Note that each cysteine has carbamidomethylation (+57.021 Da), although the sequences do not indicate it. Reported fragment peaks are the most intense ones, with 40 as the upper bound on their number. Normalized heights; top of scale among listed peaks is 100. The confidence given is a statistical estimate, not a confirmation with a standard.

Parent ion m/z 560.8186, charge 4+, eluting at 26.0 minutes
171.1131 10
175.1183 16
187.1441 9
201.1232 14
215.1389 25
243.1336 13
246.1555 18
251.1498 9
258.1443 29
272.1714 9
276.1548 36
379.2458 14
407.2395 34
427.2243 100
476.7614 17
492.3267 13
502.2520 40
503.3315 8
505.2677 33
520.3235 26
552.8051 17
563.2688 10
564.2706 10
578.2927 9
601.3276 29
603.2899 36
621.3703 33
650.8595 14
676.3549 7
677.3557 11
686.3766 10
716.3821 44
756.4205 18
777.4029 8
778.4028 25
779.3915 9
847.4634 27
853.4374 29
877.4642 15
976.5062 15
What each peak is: 601.3276 [y(11)++], 756.4205 [b(8)], 175.1183 [y(1)], 650.8595 [y(12)++], 686.3766 [y(13)++], 503.3315 [y(4)]
Suggested sequence: STIKPATGIAVGFNSGHVVTKR (prob. 0.90)
Formula: C99H166N30O29 | Monoisotopic mass: 2239.2437 Da | Error: +0.7 ppm | Order taken from the database: S1-G8, G12-V18, V19-K21

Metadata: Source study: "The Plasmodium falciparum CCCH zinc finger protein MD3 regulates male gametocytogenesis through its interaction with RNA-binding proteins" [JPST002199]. Recorded for this sample: organism: Plasmodium falciparum. Digested with trypsin. Tandem mass spectra were obtained by HCD.